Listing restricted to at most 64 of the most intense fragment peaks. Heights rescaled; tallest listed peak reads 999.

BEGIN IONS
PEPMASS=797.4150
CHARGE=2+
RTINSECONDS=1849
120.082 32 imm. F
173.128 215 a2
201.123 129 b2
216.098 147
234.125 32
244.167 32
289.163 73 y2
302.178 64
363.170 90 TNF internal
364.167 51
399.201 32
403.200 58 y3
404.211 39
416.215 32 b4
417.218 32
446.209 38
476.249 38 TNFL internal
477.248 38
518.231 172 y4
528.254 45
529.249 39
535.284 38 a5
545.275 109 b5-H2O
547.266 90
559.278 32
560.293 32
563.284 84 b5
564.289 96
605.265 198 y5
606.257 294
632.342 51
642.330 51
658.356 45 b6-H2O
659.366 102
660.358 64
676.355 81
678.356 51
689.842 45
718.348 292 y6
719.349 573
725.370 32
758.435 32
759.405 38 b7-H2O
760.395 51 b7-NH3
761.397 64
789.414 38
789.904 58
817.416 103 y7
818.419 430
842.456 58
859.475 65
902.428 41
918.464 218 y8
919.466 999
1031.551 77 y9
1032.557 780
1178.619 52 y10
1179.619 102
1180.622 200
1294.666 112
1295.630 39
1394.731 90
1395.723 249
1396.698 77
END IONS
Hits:
1) TVTNFLTVLSDNNR	0.99
Formula: C68H112N20O24; Mass error: -0.2 ppm; Explained intensity: 28%; Stretches of unproven order: T1-V2, T3-N4, N13-R14

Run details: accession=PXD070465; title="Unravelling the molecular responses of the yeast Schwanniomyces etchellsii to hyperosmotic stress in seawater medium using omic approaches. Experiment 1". Schwanniomyces etchellsii was grown in freshwater-based (YPD) or seawater-based (SW-YPD) medium and sampled at different growth stages. Proteomes were compared to find molecular features behind its halotolerance. Experimental condition: organism: Schwanniomyces etchellsii; strain: CECT 11406; material: yeast cells. The enzyme used for digestion was trypsin. MS/MS acquired on TripleTOF 6600+.